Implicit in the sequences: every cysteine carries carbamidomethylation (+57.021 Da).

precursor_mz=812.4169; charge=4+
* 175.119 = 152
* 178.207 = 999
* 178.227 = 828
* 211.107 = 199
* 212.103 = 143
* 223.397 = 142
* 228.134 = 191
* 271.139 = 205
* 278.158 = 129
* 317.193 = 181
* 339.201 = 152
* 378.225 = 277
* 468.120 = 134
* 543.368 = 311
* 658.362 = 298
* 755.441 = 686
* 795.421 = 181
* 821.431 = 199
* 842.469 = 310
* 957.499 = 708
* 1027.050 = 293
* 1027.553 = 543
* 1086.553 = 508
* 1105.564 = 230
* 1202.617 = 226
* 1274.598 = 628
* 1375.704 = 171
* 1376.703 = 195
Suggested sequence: QLK[GG]EAQVQYPLQTFAIGMEDSPDLLAAR (high, 90%)
Chemical formula: C143H228N38O46S
Monoisotopic mass: 3245.6391 Da
Precursor mass error: -0.2 ppm
Matched intensity: 49%
Bonds covered: 10 of 27
Source protein: Asparagine synthetase [glutamine-hydrolyzing] (ASNS, P08243)
Measured neutral mass: 3245.638 Da
Order not fixed by the main ion series: Q1-Y9, P10-T13, F14-I16, G17-M18, P22-D23
Interpreted peaks:
175.119  y1
228.134  internal QV
317.193  y3
339.201  internal PLQ
378.225  y7²⁺
543.368  y5
755.441  y7
821.431  b13²⁺
842.469  y8
957.499  y9
1086.553  y10
1202.617  b9
1274.598  y12

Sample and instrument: Sample from Homo sapiens. Experimental condition: strain: HEK293T; material: cells; genotype: mysterin RING finger and RZ finger mutant (H4014N/H4509A) overexpression; extract: K-ε-GG ubiquitin remnant peptide enrichment. The enzyme used for digestion was trypsin. Spectra were acquired by HCD fragmentation; the instrument was Orbitrap Fusion Lumos.